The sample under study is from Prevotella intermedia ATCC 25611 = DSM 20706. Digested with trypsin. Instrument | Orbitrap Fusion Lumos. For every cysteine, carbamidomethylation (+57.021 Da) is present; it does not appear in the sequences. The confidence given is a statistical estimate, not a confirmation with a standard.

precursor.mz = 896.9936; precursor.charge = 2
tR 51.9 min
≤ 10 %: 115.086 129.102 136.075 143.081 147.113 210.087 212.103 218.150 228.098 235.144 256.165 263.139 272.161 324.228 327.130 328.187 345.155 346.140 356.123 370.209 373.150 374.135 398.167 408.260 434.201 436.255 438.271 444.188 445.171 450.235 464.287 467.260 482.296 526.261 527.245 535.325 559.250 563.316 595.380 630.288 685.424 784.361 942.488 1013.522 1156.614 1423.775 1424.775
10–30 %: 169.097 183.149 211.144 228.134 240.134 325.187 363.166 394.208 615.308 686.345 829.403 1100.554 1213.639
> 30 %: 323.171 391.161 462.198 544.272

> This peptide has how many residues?
Residue count: 18.

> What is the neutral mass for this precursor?
Neutral mass = 2 × (m/z − 1.00728) = 1791.973 Da.

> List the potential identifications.
AALNPIISAIE(+14.02)AAPNDAK - 90%

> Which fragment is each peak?
mz,ion
115.09,a2
129.10,y1-H2O
143.08,b2
147.11,y1
218.15,y2
240.13,int(AAP)
256.17,b3
272.16,int(ISA)
324.23,int(PII)
325.19,int(LNP)
327.13,int(PND)
328.19,int(AIE(+14.02))
370.21,b4
398.17,int(APND)
438.27,int(LNPI)
450.24,b5-NH3
467.26,b5
482.30,int(PIISA)
526.26,y5-H2O
527.25,y5-NH3
544.27,y5
563.32,b6-NH3
595.38,int(PIISAI)
615.31,y6
686.35,y7
829.40,y8
942.49,y9
1013.52,y10
1100.55,y11
1213.64,y12
1423.78,y14
1424.78,y14 iso1

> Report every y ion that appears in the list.
y1, y2, y5, y6, y7, y8, y9, y10, y11, y12 and y14.

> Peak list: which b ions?
b2, b3, b4 and b5.

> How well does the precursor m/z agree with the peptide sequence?
A theoretical m/z of 896.9938 puts the error at -0.2 ppm.